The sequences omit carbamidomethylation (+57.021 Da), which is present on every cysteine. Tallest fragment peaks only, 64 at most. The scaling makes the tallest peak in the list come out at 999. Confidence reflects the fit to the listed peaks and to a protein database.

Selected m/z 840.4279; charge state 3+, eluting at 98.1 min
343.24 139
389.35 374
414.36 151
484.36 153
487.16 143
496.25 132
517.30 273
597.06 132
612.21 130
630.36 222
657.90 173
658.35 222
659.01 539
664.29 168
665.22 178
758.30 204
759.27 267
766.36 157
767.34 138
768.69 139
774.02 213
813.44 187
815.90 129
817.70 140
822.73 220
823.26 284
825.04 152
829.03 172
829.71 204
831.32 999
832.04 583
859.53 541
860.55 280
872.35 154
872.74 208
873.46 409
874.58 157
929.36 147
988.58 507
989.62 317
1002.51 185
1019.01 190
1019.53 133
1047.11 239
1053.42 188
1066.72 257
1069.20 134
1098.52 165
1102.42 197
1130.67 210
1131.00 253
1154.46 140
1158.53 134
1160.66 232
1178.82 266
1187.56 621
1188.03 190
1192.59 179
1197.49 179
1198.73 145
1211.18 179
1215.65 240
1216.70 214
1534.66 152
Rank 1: VDKAPTETYADIGGLETQIQEIK [secure]
Elemental formula: C110H179N27O40
Calculated monoisotopic mass: 2518.2803 Da
Precursor mass error: -7.3 ppm
Matched intensity: 38%
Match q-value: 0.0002
Protein: AAA+ ATPase domain-containing protein (AB1Y20_010176, A0AB34K6P1)
Position in protein: 177-199
Observed mass: 2518.262 Da
Annotation: y3 = 389.35; y4 = 517.30; y5 = 630.36; y7 = 859.53; y8 = 988.58; y10 = 1158.53; y11 = 1215.65; y12(2+) = 665.22; y19(2+) = 1053.42; b3 = 343.24; b4 = 414.36; b15(2+) = 766.36; b16(2+) = 831.32; b21(2+) = 1130.67; b22(2+) = 1187.56; y7 13C = 860.55; y8 13C = 989.62; y11 13C = 1216.70

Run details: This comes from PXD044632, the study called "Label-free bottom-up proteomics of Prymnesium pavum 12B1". Organism(s): Prymnesium parvum. Digestion: trypsin. The measurements used Orbitrap Fusion as the mass spectrometer and CID for fragmentation. Low-resolution MS/MS; allow 0.5 m/z on fragment masses.